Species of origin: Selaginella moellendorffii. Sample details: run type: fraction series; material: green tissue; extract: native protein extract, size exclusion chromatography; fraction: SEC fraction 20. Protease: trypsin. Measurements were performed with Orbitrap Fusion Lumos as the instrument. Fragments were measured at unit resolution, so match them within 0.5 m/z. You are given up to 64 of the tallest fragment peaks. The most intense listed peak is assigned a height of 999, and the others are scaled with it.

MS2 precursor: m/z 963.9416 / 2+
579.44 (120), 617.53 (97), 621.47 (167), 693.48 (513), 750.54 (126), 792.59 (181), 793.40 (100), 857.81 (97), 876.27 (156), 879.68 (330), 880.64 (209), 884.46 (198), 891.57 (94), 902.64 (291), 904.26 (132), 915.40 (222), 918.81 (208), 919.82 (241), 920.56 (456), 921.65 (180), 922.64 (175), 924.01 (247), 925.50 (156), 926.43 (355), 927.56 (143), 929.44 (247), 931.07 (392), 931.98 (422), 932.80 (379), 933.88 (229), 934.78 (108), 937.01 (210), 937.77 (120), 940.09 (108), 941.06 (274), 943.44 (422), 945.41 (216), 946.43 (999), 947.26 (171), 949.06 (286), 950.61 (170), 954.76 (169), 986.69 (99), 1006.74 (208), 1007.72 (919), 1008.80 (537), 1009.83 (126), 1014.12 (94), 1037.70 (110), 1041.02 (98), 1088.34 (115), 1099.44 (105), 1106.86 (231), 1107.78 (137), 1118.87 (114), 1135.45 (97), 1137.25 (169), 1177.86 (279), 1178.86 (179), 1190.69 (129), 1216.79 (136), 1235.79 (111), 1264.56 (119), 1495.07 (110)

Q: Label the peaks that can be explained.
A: y6 = 579.44; y8 = 693.48; y9 = 792.59; y10 = 879.68; y11 = 950.61; y12 = 1007.72; y13 = 1106.86; y14 = 1177.86; y17 = 1495.07; b6 = 621.47; b7 = 750.54; b9 = 920.56; b9-H2O = 902.64; b13-H2O = 1216.79; y9 isotope = 793.40; y10 isotope = 880.64; b9 isotope = 921.65; y12 isotope = 1008.80; y13 isotope = 1107.78; y14 isotope = 1178.86

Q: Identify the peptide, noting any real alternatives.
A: M(ox)VGESTEAVGASVGGGSSSNK
Reliability: very strong, 99%

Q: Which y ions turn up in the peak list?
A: y6, y8, y9, y10, y11, y12, y13, y14 and y17.

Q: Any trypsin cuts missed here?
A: No missed cleavages.

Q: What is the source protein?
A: Clp R domain-containing protein (SELMODRAFT_439163, D8R0V3), residues 243 to 263 (other genes whose proteins hold it: 1).

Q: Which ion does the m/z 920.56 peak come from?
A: m/z 920.56: b9, the first 9 residues (MVGESTEAV), charge 1+.